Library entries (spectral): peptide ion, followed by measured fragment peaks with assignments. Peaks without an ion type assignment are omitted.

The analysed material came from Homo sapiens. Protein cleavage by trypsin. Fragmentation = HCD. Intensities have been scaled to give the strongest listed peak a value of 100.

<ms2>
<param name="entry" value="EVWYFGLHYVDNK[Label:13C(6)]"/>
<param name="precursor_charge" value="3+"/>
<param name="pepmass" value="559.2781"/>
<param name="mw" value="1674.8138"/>
<peak_list>
  <peak mz="120.080" int="6" ann="immonium F"/>
  <peak mz="135.122" int="21" ann="y1-H2O"/>
  <peak mz="136.076" int="31" ann="immonium Y"/>
  <peak mz="136.106" int="6" ann="y1-NH3"/>
  <peak mz="153.133" int="13" ann="y1"/>
  <peak mz="159.092" int="100" ann="immonium W"/>
  <peak mz="201.123" int="69" ann="a2"/>
  <peak mz="205.097" int="2" ann="internal FG"/>
  <peak mz="211.108" int="5" ann="b2-H2O"/>
  <peak mz="229.118" int="9" ann="b2"/>
  <peak mz="249.166" int="2" ann="y2-H2O"/>
  <peak mz="250.149" int="5" ann="y2-NH3"/>
  <peak mz="267.176" int="32" ann="y2"/>
  <peak mz="283.144" int="11" ann="internal YF-CO"/>
  <peak mz="301.129" int="3" ann="internal HY"/>
  <peak mz="308.172" int="4" ann="internal GLH"/>
  <peak mz="311.138" int="3" ann="internal YF"/>
  <peak mz="322.155" int="26" ann="internal WY-CO"/>
  <peak mz="350.150" int="8" ann="internal WY"/>
  <peak mz="368.160" int="5" ann="internal YFG"/>
  <peak mz="382.204" int="8" ann="y3"/>
  <peak mz="391.200" int="7" ann="y6++"/>
  <peak mz="397.187" int="9" ann="b3-H2O"/>
  <peak mz="415.197" int="2" ann="b3"/>
  <peak mz="447.743" int="2" ann="y7++"/>
  <peak mz="455.239" int="4" ann="internal FGLH"/>
  <peak mz="471.233" int="4" ann="internal GLHY"/>
  <peak mz="476.253" int="8" ann="y8++"/>
  <peak mz="481.272" int="5" ann="y4"/>
  <peak mz="515.224" int="4" ann="internal HYVD"/>
  <peak mz="549.787" int="25" ann="y9++"/>
  <peak mz="622.812" int="2" ann="y10-NH3++"/>
  <peak mz="631.318" int="21" ann="y10++"/>
  <peak mz="644.333" int="12" ann="y5"/>
  <peak mz="715.842" int="4" ann="y11-NH3++"/>
  <peak mz="716.349" int="6" ann="y11-NH3++ M+1"/>
  <peak mz="724.358" int="8" ann="y11++"/>
  <peak mz="764.373" int="2" ann="y6-NH3"/>
  <peak mz="781.391" int="14" ann="y6"/>
  <peak mz="894.484" int="3" ann="y7"/>
  <peak mz="951.502" int="13" ann="y8"/>
  <peak mz="1081.537" int="3" ann="y9-NH3"/>
  <peak mz="1098.567" int="15" ann="y9"/>
  <peak mz="1261.625" int="5" ann="y10"/>
</peak_list>
</ms2>
P(correct): 99%